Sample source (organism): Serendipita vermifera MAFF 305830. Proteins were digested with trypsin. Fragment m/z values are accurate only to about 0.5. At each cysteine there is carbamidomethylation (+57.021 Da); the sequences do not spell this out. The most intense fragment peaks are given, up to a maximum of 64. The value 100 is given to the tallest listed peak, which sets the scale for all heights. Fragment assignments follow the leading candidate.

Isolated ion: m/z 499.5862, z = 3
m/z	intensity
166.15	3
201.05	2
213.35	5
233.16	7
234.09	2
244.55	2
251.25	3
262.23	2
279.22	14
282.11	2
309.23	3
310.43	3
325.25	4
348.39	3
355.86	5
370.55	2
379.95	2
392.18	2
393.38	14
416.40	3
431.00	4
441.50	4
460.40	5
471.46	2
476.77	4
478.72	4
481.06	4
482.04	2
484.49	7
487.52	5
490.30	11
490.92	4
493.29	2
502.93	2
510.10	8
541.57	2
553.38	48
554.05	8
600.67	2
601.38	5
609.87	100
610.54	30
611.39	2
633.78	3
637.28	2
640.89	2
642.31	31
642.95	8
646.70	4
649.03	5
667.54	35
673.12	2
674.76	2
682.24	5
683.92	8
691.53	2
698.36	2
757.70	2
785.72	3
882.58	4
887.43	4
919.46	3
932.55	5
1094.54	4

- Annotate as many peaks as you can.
  919.46: y7
460.40: y7 2+
510.10: y8 2+
553.38: y9 2+
609.87: y10 2+
667.54: y11 2+
279.22: b2
392.18: b3
490.92: b8 2+
1094.54: b9
251.25: a2

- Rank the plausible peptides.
  YDISVWDTNKQK
Estimated confidence: 99%
Other possibilities: none found

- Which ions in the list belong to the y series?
  y7, y8, y9, y10 and y11.

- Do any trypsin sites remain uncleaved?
  The peptide has 1, after K10.

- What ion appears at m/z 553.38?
  The signal at m/z 553.38 corresponds to y9 2+, namely the last 9 residues (SVWDTNKQK), charge 2+.